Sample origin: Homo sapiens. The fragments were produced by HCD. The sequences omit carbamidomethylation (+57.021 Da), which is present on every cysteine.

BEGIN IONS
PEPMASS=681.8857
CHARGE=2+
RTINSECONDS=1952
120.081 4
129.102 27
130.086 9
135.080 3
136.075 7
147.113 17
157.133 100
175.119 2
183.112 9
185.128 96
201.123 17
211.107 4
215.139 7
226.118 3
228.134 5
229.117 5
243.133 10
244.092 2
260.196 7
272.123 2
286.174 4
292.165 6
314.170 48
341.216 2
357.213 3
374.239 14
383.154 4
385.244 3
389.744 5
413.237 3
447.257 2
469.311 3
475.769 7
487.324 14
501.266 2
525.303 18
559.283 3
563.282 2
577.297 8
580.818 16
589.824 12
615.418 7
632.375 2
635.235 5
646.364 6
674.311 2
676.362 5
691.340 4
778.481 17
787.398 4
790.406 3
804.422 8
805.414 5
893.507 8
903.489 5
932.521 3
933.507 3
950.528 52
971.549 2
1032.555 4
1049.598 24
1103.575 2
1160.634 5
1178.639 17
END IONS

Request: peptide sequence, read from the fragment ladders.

The uncharged mass of the precursor at m/z 681.8857 (2+) is 1361.757 Da.

Take water plus a proton (19.018) as the start and read the y series from the C-terminus:
y1 147.113: +128.095 = K
y2 260.196: +113.083 = L/I
y3 374.239: +114.043 = N
y4 487.324: +113.085 = L/I
y5 615.418: +128.094 = K
y6 778.481: +163.063 = Y
y7 893.507: +115.026 = D
y8 950.528: +57.021 = G
y9 1049.598: +99.070 = V
y10 1178.639: +129.041 = E
Last y -> MH+ (whole peptide): 184.13 = possibly A + L/I

The b series goes from the N-terminus, and its starting value is a proton (1.007):
b2 185.128: +184.121 = possibly A + L/I
b3 314.170: +129.042 = E
b4 413.237: +99.067 = V
b? 1103.575: +690.338 = unidentified residues
End of the b ladder to MH+ - H2O: 241.18 = possibly K + L/I

Combined: (184.121 Da)EVGDYKLNLK. These steps give only the mass of each gap. Mass does not tell L from I, so L stands for either.

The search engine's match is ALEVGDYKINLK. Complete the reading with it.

184.121: AL, 184.121 by calculation
Peptide mass: 1361.755 Da (calculated).

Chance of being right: 99%
What each peak is:
129.102	y1-H2O
130.086	y1-NH3
136.075	imm. Y
147.113	y1
157.133	a2
185.128	b2
201.123	EV-CO internal
211.107	EV-H2O internal
215.139	LE-CO internal
228.134	IN internal
229.117	EV internal
243.133	LE internal
260.196	y2
272.123	VGD internal
286.174	a3
292.165	YK internal
314.170	b3
341.216	INL internal
357.213	y3-NH3
374.239	y3
385.244	a4
389.744	y6++
413.237	b4
447.257	y7++
469.311	y4-H2O
475.769	y8++
487.324	y4
525.303	y9++
580.818	y10-H2O++
589.824	y10++
615.418	y5
646.364	y11++
778.481	y6
893.507	y7
932.521	y8-H2O
933.507	y8-NH3
950.528	y8
1049.598	y9
1103.575	b10
1160.634	y10-H2O
1178.639	y10